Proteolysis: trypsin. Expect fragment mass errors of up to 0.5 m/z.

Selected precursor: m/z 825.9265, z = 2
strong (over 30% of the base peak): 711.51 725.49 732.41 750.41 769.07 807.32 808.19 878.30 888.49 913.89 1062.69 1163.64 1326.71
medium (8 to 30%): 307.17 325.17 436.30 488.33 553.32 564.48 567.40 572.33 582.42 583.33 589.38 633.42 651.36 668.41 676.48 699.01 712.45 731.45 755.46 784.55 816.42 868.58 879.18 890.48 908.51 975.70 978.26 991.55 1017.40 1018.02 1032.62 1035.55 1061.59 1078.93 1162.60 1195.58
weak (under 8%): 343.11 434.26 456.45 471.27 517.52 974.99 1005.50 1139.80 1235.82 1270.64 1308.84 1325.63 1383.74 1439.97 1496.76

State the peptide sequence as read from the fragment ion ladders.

Precursor: m/z 825.9265; charge: 2+; neutral mass: 1649.838 Da.

Reading from the C-terminal end, the y series starts at water plus a proton (19.018):
y 567.40: +548.38 = a gap that this step does not resolve
y 668.41: +101.01 = T
y 725.49: +57.08 = G
y 888.49: +163.00 = Y
y 975.70: +87.21 = S
y 1062.69: +86.99 = S
y 1163.64: +100.95 = T
y 1326.71: +163.07 = Y
y 1439.97: +113.26 = L/I
From the final y ion to the full peptide (MH+): 210.88 = a mass that would fit N + P

The b-ion series, read from the N-terminus, with a start of 1.007 (one proton):
b 325.17: +324.16 = a gap that this step does not resolve
b 488.33: +163.16 = Y
b 589.38: +101.05 = T
b 676.48: +87.10 = S
b 1270.64: +594.16 = a gap that this step does not resolve
b 1383.74: +113.10 = L/I
b 1496.76: +113.02 = L/I
Mass difference, last b ion to MH+ minus H2O: 136.08 = a gap that this step does not resolve

Across the two ladders, b 1270.64 to the complement of y 567.40: 186.19 = a mass that would fit W, or A + D, or E + G, or S + V

These singly charged ions give only part of the sequence: [210.88]LYTSSYGT[186.19]LL[136.08]. L = Leu or Ile.

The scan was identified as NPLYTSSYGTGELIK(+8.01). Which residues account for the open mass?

- NP: calculated 211.096, observed 210.88
- GE: calculated 186.064, observed 186.19
- K(+8.01): calculated 136.109, observed 136.08
Calculated mass 1649.839 Da; observed 1649.838 Da.

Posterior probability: 99%
Fragment ions:
  567.40 y5+
  668.41 y6+
  725.49 y7+
  888.49 y8+
  975.70 y9+
  1062.69 y10+
  1163.64 y11+
  582.42 y11++
  1326.71 y12+
  1439.97 y13+
  769.07 y14++
  325.17 b3+
  488.33 b4+
  589.38 b5+
  676.48 b6+
  1270.64 b12+
  1383.74 b13+
  1496.76 b14+
  651.36 y6-NH3+
  1308.84 y12-H2O+
  307.17 b3-H2O+
  471.27 b4-NH3+
  572.33 b5-NH3+
  908.51 b8-H2O+